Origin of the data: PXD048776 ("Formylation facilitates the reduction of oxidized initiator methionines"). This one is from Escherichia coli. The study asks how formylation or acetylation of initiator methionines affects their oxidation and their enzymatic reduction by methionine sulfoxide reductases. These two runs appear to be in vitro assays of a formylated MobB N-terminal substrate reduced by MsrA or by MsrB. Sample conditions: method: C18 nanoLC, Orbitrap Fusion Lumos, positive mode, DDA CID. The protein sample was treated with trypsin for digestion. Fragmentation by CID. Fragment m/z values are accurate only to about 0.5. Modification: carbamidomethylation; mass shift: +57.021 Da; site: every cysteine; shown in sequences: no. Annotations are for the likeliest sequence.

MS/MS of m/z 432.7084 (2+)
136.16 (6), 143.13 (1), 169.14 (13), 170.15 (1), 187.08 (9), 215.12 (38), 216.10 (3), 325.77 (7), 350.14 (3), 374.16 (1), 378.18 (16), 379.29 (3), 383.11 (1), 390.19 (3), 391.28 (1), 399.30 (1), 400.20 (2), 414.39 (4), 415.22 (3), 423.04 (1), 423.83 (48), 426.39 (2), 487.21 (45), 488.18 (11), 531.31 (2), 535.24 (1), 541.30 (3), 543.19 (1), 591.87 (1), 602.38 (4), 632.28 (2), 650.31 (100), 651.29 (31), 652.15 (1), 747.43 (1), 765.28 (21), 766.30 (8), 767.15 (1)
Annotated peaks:
y4 390.19
y5 487.21
y6 650.31
y6(2+) 325.77
y7 765.28
b2 215.12
b3 378.18
a2 187.08
a3 350.14
precursor-18(2+) 423.83
imm. Y 136.16
b3 iso1 379.29
y5 iso1 488.18
y6 iso1 651.29
y7 iso1 766.30
Best hit: VDYPGGEK (99%)
Mods: none; Chemical formula: C38H57N9O14; Calculated mass: 863.4025 Da; Error: -0.3 ppm; Explained intensity: 86%; Cleavages seen: 4 of 7; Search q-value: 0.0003; Species: Escherichia coli; Precursor neutral mass: 863.402 Da